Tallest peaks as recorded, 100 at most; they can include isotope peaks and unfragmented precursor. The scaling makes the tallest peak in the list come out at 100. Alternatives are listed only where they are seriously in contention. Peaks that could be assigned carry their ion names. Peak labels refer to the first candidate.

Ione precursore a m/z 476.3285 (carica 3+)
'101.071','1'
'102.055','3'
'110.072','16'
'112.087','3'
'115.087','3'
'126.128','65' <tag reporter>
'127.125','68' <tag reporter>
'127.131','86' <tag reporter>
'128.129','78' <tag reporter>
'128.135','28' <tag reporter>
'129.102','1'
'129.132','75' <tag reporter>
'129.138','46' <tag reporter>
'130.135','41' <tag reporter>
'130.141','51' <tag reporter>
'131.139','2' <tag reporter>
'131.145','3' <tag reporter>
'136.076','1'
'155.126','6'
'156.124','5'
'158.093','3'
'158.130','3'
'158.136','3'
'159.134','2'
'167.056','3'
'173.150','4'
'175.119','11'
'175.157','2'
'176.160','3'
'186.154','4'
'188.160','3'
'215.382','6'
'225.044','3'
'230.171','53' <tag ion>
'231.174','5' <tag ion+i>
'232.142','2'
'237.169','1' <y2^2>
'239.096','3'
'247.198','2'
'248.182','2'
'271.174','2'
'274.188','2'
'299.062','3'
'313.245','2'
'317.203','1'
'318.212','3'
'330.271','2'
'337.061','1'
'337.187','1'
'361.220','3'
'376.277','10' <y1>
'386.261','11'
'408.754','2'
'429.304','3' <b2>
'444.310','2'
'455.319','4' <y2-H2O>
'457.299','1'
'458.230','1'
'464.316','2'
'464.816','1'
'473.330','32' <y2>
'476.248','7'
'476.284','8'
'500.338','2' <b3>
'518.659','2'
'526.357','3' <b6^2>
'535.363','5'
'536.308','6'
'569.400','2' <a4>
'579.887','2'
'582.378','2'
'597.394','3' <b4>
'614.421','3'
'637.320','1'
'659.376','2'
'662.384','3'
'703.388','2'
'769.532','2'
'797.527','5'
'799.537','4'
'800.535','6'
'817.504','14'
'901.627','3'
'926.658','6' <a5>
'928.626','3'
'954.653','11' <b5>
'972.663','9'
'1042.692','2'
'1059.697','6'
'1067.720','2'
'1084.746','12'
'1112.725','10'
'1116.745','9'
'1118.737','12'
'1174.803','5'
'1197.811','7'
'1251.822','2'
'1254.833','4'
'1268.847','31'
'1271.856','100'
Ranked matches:
#1 AK[TMT6plex]APK[TMT6plex]PK[TMT6plex] [0.50]

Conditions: The biological source of the sample is Homo sapiens. The digestion used trypsin. Acquisition was done on Q Exactive HF-X. Note that fragments of known charge are reported as if singly charged.